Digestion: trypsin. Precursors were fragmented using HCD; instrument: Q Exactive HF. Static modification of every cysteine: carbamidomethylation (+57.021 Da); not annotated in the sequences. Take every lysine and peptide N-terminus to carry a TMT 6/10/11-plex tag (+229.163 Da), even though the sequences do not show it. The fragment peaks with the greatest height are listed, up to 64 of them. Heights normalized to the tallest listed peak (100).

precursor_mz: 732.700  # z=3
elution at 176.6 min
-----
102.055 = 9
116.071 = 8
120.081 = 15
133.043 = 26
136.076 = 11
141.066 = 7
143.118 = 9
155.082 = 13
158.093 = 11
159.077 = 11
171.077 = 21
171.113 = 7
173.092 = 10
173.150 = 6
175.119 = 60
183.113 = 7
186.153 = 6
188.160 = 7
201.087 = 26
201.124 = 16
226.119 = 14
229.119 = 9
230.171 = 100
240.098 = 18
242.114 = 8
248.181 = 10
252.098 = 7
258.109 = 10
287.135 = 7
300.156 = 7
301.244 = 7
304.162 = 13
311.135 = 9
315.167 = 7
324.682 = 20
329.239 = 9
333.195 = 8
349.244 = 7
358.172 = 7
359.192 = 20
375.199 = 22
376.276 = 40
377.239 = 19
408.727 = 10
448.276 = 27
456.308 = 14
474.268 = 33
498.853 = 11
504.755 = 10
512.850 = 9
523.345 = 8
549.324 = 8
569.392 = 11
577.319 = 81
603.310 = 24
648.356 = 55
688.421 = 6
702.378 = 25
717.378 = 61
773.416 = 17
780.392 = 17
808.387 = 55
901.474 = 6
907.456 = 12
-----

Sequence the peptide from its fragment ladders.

Given a precursor m/z of 732.700 and a charge of 3+, the neutral mass equals 2195.078 Da.

y ladder, read from the C-terminal end, beginning with water plus a proton (19.018):
y1 175.119: +156.101 = R
y2 304.162: +129.043 = E
y3 375.199: +71.037 = A
y4 474.268: +99.069 = V
y5 603.310: +129.042 = E
y6 702.378: +99.068 = V
y7 773.416: +71.038 = A
y8 901.474: +128.058 = Q
Intact peptide (MH+) less the final y ion: 1294.61 = unidentified residues

Reading the b ions from the N-terminus, with a proton (1.007) as the start:
b1 377.239: +376.232 = F with the terminal +229.16
b2 448.276: +71.037 = A
b3 577.319: +129.043 = E
b4 648.356: +71.037 = A
b5 808.387: +160.031 = C(+57.02)
b6 907.456: +99.069 = V

b 907.456 plus y 901.474 differs from the neutral mass plus two protons by 388.16 = unidentified residues

From these steps alone: FAEACV(388.16 Da)QAVEVAER.

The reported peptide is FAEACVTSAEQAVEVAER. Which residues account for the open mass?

- TSAE: calculated 388.159, observed 388.16
The whole peptide comes to 2195.073 Da, against 2195.078 measured.

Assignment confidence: 99%
Annotation:
  230.17 whole tag
  577.32 b(3)
  175.12 y(1)
  648.36 b(4)
  808.39 b(5)
  474.27 y(4)
  448.28 b(2)
  201.09 int(AE)
  133.04 imm(C(cam))
  702.38 y(6)
  603.31 y(5)
  375.20 y(3)
  359.19 int(VTSA)
  377.24 b(1)
  240.10 int(EQ-H2O)
  780.39 a(5)
  773.42 y(7)
  201.12 int(VT)
  120.08 imm(F)
  304.16 y(2)
  907.46 b(6)
  159.08 int(SA)
  158.09 y(1)-NH3
  173.09 int(AE-CO)
  258.11 int(EQ)
  102.06 imm(E)
  143.12 int(AV-CO)
  229.12 int(VE)
  549.32 a(3)
  358.17 y(3)-NH3
  141.07 int(SA-H2O)
  171.11 int(AV)
  183.11 int(VT-H2O)
  287.14 y(2)-NH3
  349.24 a(1)
  300.16 int(AVE)
  901.47 y(8)